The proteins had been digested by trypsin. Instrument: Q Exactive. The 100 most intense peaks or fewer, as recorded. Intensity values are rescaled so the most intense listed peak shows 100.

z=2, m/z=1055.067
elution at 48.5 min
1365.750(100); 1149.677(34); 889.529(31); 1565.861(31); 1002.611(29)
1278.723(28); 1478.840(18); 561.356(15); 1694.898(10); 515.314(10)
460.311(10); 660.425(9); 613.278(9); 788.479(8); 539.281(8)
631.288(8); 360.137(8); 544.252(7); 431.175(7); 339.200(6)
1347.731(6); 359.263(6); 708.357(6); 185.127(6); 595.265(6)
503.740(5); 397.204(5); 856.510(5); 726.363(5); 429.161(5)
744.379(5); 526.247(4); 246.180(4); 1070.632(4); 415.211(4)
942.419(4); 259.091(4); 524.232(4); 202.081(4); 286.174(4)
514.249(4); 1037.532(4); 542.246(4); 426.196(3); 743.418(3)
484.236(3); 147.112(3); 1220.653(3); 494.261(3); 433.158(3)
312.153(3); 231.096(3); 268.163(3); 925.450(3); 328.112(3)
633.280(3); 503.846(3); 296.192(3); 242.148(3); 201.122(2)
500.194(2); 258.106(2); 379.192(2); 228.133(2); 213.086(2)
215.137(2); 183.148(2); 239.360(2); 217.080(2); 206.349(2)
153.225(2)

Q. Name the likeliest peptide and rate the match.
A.
1. LATEESISEFLTQVTTLVK 0.99

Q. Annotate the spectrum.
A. 1365.750 y12 | 1149.677 y10 | 889.529 y8 | 1565.861 y14 | 1002.611 y9 | 1278.723 y11 | 1478.840 y13 | 561.356 y5 | 1694.898 y15 | 460.311 y4 | 660.425 y6 | 613.278 b6-H2O | 788.479 y7 | 631.288 b6 | 360.137 int TEE | 544.252 b5 | 431.175 int ATEE | 1347.731 y12-H2O | 359.263 y3 | 185.127 b2 | 397.204 b4-H2O | 726.363 b7-H2O | 744.379 b7 | 526.247 b5-H2O | 246.180 y2 | 415.211 b4 | 259.091 int EE | 286.174 b3 | 147.112 y1 | 231.096 int TE | 268.163 b3-H2O | 201.122 int SI | 228.133 int QV | 213.086 int TE-H2O | 215.137 int LT | 217.080 int ES